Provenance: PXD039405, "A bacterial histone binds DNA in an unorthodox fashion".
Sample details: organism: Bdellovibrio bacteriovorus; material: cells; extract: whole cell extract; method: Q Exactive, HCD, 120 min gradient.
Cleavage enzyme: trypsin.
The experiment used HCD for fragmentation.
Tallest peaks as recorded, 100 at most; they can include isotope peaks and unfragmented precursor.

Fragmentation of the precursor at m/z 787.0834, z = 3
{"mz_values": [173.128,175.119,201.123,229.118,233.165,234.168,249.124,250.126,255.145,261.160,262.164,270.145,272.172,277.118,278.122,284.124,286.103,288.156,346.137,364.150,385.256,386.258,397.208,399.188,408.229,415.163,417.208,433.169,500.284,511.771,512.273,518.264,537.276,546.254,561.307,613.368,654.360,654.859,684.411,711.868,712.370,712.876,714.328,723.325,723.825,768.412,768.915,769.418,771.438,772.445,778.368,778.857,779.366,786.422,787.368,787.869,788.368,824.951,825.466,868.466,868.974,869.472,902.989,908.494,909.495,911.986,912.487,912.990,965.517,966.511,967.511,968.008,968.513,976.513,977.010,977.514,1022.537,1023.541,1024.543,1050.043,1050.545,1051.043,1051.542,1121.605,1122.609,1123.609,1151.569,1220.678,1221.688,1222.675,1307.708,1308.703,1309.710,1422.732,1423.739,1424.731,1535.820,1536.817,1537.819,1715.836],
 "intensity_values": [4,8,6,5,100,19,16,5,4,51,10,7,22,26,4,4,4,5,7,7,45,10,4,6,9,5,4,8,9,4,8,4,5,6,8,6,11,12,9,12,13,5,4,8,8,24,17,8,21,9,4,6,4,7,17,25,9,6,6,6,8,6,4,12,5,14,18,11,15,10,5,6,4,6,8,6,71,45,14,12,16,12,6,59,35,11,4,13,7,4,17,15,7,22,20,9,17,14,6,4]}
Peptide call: FIFESSILDSVVGGHSAIDIPR (near certain, 99%)
Mods: none
Matched intensity: 85%
Cleavages seen: 20 of 21
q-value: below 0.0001
Protein: TIGR04552 family protein (B9G79_09840, A0A1Z3N8U5)
Organism: Bdellovibrio bacteriovorus
Measured neutral mass: 2358.228 Da
Order taken from the database: F1-I2
Explained peaks:
175.119 y1
272.172 y2
385.256 y3
500.284 y4
613.368 y5
684.411 y6
771.438 y7
908.494 y8
965.517 y9
1022.537 y10
511.771 y10^2
1121.605 y11
561.307 y11^2
1220.678 y12
1307.708 y13
654.360 y13^2
1422.732 y14
711.868 y14^2
1535.820 y15
768.412 y15^2
824.951 y16^2
868.466 y17^2
911.986 y18^2
976.513 y19^2
1050.043 y20^2
261.160 b2
408.229 b3
537.276 b4
255.145 y2-NH3
902.989 y18-H2O^2
233.165 a2
173.128 internal SI-CO
201.123 internal SI
229.118 internal LD
249.124 internal FE-CO
270.145 internal SSI-H2O
277.118 internal FE
288.156 internal SSI
364.150 internal FES
234.168 a2 13C
250.126 internal FE-CO 13C
262.164 b2 13C
278.122 internal FE 13C
386.258 y3 13C
654.859 y13^2 13C
712.370 y14^2 13C
712.876 y14^2 13C2
768.915 y15^2 13C
769.418 y15^2 13C2
772.445 y7 13C
868.974 y17^2 13C
869.472 y17^2 13C2
909.495 y8 13C
912.487 y18^2 13C
912.990 y18^2 13C2
977.010 y19^2 13C
977.514 y19^2 13C2
1023.541 y10 13C
1024.543 y10 13C2
1050.545 y20^2 13C
1051.043 y20^2 13C2
1051.542 y20^2 13C3
1122.609 y11 13C
1123.609 y11 13C2
1221.688 y12 13C
1308.703 y13 13C
1309.710 y13 13C2
1423.739 y14 13C
1424.731 y14 13C2
1536.817 y15 13C
1537.819 y15 13C2